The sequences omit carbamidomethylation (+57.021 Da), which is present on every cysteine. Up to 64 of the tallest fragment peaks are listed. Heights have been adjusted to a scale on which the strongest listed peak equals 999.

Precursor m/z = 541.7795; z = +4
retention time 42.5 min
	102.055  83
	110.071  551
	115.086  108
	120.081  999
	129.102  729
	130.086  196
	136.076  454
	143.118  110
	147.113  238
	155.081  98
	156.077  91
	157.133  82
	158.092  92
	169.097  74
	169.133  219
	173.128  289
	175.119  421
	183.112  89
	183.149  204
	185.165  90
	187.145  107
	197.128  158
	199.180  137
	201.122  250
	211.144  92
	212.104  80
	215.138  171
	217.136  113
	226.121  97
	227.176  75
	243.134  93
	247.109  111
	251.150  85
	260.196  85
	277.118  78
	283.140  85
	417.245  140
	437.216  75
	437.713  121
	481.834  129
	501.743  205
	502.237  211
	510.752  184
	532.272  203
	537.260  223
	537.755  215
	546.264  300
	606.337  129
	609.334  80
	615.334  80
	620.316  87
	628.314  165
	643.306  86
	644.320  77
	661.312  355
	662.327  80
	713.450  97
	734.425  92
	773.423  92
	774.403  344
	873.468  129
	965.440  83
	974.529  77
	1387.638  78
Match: QHRPVSGEEAVTVLEDLER (near certain, 99%)
Mods: none
Chemical formula: C91H150N28O33
Calculated monoisotopic mass: 2163.0920 Da
Share of listed intensity explained: 35%
Neutral mass: 2163.089 Da
Identified fragments:
	102.055  83 "imm. E"
	110.071  551 "imm. H"
	115.086  108 "none"
	120.081  999 "none"
	129.102  729 "none"
	130.086  196 "none"
	136.076  454 "none"
	143.118  110 "none"
	147.113  238 "none"
	155.081  98 "none"
	156.077  91 "none"
	157.133  82 "none"
	158.092  92 "y(1)-NH3"
	169.097  74 "none"
	169.133  219 "none"
	173.128  289 "none"
	175.119  421 "y(1)"
	183.112  89 "none"
	183.149  204 "none"
	185.165  90 "none"
	187.145  107 "none"
	197.128  158 "none"
	199.180  137 "none"
	201.122  250 "none"
	211.144  92 "none"
	212.104  80 "none"
	215.138  171 "none"
	217.136  113 "none"
	226.121  97 "none"
	227.176  75 "none"
	243.134  93 "none"
	247.109  111 "none"
	251.150  85 "none"
	260.196  85 "none"
	277.118  78 "none"
	283.140  85 "none"
	417.245  140 "y(3)"
	437.216  75 "b(8)-H2O 2+"
	437.713  121 "b(8)-NH3 2+"
	481.834  129 "none"
	501.743  205 "b(9)-H2O 2+"
	502.237  211 "b(9)-NH3 2+"
	510.752  184 "b(9) 2+"
	532.272  203 "y(4)"
	537.260  223 "b(10)-H2O 2+"
	537.755  215 "b(10)-NH3 2+"
	546.264  300 "b(10) 2+"
	606.337  129 "none"
	609.334  80 "none"
	615.334  80 "none"
	620.316  87 "none"
	628.314  165 "none"
	643.306  86 "y(5)-H2O"
	644.320  77 "none"
	661.312  355 "y(5)"
	662.327  80 "none"
	713.450  97 "none"
	734.425  92 "none"
	773.423  92 "none"
	774.403  344 "y(6)"
	873.468  129 "y(7)"
	965.440  83 "none"
	974.529  77 "none"
	1387.638  78 "none"

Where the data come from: Sample conditions: run type: standard. Fragmentation: HCD. No biological sample was used; the peptides were synthesised.